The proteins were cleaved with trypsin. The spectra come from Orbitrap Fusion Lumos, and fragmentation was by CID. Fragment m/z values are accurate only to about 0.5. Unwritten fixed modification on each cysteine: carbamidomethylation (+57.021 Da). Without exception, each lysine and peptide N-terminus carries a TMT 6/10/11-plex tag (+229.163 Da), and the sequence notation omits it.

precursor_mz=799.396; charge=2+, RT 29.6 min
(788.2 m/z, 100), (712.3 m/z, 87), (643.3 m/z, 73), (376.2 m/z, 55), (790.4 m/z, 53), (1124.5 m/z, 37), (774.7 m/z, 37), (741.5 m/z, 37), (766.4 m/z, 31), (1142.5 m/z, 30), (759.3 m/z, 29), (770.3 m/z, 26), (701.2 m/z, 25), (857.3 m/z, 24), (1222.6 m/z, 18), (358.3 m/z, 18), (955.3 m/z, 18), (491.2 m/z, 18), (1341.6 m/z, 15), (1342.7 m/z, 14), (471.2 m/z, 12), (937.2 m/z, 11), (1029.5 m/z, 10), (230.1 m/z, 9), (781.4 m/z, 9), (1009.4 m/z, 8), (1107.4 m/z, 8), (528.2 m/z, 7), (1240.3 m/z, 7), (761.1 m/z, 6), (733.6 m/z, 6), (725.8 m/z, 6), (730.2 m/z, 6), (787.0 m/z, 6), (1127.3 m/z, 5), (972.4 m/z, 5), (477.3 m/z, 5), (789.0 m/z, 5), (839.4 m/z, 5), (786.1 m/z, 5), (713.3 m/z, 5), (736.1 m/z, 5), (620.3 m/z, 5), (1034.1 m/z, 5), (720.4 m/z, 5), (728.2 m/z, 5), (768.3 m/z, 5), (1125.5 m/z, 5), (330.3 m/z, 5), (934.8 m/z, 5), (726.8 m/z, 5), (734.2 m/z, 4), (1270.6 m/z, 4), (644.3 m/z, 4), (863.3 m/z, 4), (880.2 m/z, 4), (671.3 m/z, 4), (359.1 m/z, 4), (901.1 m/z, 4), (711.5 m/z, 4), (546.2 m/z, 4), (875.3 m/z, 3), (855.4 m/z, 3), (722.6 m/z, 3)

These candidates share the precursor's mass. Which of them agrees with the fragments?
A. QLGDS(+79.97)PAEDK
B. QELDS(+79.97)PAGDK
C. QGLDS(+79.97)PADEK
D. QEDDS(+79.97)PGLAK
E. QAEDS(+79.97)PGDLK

A, sequence QLGDS(+79.97)PAEDK. Matched b and y ions: 13 for A, 8 for B, 9 for C, 5 for D and 6 for E.

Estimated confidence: very high, 99%
Ions assigned: 330.3 a1; 358.3 b1 or y1-H2O; 376.2 y1; 471.2 b2; 491.2 y2; 528.2 b3; 620.3 y3; 643.3 b4; 644.3 b4 iso1; 712.3 b5-H3PO4; 713.3 b5-H3PO4 iso1; 770.3 y5-H2O; 788.2 y5; 790.4 prec-H2O 2+; 857.3 y6-H3PO4; 955.3 y6; 972.4 y7-H3PO4; 1009.4 b8-H3PO4; 1029.5 y8-H3PO4; 1107.4 b8; 1124.5 b9-H3PO4; 1125.5 b9-H3PO4 iso1; 1127.3 y8; 1142.5 y9-H3PO4; 1222.6 b9 or y9-H2O